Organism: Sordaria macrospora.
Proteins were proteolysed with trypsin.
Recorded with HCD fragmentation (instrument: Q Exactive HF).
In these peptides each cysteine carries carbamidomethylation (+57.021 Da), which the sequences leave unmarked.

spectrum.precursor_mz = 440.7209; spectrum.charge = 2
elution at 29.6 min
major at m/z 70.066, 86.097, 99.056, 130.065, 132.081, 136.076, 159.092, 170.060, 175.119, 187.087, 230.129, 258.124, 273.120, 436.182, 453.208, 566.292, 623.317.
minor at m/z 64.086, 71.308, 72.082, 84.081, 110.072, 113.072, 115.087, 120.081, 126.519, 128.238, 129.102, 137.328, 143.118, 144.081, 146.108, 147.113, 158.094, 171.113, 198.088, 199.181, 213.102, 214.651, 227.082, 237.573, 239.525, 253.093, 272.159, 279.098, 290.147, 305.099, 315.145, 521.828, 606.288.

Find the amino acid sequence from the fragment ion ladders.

Precursor (2+) at m/z 440.7209: neutral mass 879.427 Da.

y series read C-terminus first; origin at water plus a proton (19.018):
y1 175.119: +156.101 = R
y2 290.147: +115.028 = D
y3 453.208: +163.061 = Y
y4 566.292: +113.084 = L/I
y5 623.317: +57.025 = G
Step from the final y ion to the whole peptide (MH+): 257.12 = perhaps A + W, or E + Q (order unknown)

b ladder (N-terminus first), start = proton (1.007):
b2 258.124: +257.117 = perhaps A + W, or E + Q (order unknown)
b3 315.145: +57.021 = G

Sequence with mass gaps: [257.117 Da]GLYDR. Leu and Ile weigh the same, so both are written L.

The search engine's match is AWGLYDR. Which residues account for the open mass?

257.117: AW, 257.116 by calculation
Its calculated mass is 879.424 Da, and the precursor gives 879.427.

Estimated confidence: 99%
Assignments: Imm-L/I = 86.10 | Imm-Y = 136.08 | internal GL-CO = 143.12 | y1-NH3 = 158.09 | Imm-W = 159.09 | internal GL = 171.11 | y1 = 175.12 | a2 = 230.13 | b2 = 258.12 | y2-NH3 = 273.12 | internal YD = 279.10 | y2 = 290.15 | b3 = 315.15 | y3-NH3 = 436.18 | y3 = 453.21 | y4 = 566.29 | y5-NH3 = 606.29 | y5 = 623.32